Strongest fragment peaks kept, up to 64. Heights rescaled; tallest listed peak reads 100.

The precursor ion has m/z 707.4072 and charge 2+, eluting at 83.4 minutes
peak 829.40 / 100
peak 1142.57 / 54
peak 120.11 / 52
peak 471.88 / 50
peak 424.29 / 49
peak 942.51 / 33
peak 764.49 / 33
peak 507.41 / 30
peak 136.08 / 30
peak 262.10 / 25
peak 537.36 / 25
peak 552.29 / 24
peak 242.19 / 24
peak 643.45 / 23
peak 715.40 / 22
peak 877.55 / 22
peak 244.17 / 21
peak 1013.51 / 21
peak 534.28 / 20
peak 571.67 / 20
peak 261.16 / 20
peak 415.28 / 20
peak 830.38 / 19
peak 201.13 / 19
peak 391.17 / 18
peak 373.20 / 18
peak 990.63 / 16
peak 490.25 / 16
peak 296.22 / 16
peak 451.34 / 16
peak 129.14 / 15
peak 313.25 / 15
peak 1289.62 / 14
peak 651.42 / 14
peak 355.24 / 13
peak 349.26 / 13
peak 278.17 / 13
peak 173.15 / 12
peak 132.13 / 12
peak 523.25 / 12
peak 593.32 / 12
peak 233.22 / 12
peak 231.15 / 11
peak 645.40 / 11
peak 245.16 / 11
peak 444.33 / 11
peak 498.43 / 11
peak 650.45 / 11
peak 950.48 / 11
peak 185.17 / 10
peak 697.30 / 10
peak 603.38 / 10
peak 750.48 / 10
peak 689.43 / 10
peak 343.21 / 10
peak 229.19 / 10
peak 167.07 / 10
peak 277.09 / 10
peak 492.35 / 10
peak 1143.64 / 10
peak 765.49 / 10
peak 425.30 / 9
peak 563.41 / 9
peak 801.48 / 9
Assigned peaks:
424.29	y3 or b4
764.49	y6
136.08	immonium Y
537.36	b5
877.55	y7
244.17	y2-17
261.16	y2
990.63	y8 or b9
296.22	b3
129.14	y1-18
651.42	y5
278.17	b3-18
523.25	y4
650.45	b6
765.49	y6 iso1
Call: (-17.03)-QALQLILQVYNK, 0.99
Modifications: cyclisation to pyroglutamate on the N-terminus; Error: -2.1 ppm; Share of listed intensity explained: 25%; Cleavages seen: 6 of 11; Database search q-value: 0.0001; Protein match: UDP-glucose:glycoprotein glucosyltransferase (A0A913YPI3); Protein's organism: Exaiptasia diaphana; Order not fixed by the main ion series: Q1-L3, Q4-L5, V9-Y10, N11-K12

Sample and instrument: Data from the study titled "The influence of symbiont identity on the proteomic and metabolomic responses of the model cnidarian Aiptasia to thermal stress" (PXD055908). The sample was obtained from Exaiptasia diaphana. The sample: material: host tissue fraction (symbionts removed). Proteins were proteolysed with trypsin. The instrument in this experiment was Orbitrap Fusion Lumos; ions were fragmented by HCD. Expect fragment mass errors of up to 0.5 m/z.